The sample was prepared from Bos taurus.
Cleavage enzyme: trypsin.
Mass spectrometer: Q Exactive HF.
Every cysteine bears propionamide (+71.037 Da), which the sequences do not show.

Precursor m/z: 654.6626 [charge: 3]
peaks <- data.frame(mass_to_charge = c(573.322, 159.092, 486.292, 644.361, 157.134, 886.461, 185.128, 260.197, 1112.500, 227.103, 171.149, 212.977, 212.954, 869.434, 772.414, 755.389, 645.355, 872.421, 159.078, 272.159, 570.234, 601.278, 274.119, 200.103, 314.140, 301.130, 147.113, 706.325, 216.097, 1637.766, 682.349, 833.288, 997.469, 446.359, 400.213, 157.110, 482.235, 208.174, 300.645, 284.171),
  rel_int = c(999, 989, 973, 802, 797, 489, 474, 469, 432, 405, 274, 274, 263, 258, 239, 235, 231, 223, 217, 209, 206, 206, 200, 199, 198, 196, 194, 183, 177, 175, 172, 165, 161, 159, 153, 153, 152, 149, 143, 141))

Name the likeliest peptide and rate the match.
ALSQGFQASWNQASPEIK, firm

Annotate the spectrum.
147.11 = y1, 157.13 = a2, 159.09 = imm(W), 185.13 = b2, 200.10 = internal-QA, 216.10 = internal-SQ, 227.10 = internal-PE, 260.20 = y2, 272.16 = b3, 274.12 = internal-SW, 301.13 = internal-WN, 400.21 = b4, 486.29 = y4, 573.32 = y5, 644.36 = y6, 755.39 = y7-NH3, 772.41 = y7, 869.43 = y8-NH3, 872.42 = b9-H2O, 886.46 = y8